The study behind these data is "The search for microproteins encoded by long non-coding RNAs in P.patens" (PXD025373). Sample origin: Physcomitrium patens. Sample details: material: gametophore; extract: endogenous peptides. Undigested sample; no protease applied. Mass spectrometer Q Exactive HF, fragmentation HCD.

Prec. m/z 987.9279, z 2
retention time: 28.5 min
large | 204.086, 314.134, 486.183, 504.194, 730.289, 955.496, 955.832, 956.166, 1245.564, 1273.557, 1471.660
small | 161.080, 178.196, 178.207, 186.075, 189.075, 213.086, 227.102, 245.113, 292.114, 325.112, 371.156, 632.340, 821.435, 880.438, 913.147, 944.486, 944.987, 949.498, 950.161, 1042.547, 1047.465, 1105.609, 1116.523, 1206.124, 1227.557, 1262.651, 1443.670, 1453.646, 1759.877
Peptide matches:
  TPPPAPAPEEEEPEPDTGD | highly likely, 90%
PTMs: none
Molecular formula: C84H123N19O36
Calculated mass: 1973.8378 Da
Share of listed intensity explained: 54%
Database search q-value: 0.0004
Organism: Physcomitrium patens
Measured neutral mass: 1973.841 Da
Order taken from the database: T1-A7, P8-E11, P13-E14, P15-D16, T17-D19
Annotation: 213.09: int. PD, 227.10: int. PE, 292.11: y3, 314.13: int. PDT, 371.16: int. PDTG, 486.18: y5-H2O, 504.19: y5, 632.34: b7, 730.29: y7, 1116.52: b11, 1227.56: b12-H2O, 1245.56: b12, 1443.67: a14, 1453.65: b14-H2O, 1471.66: b14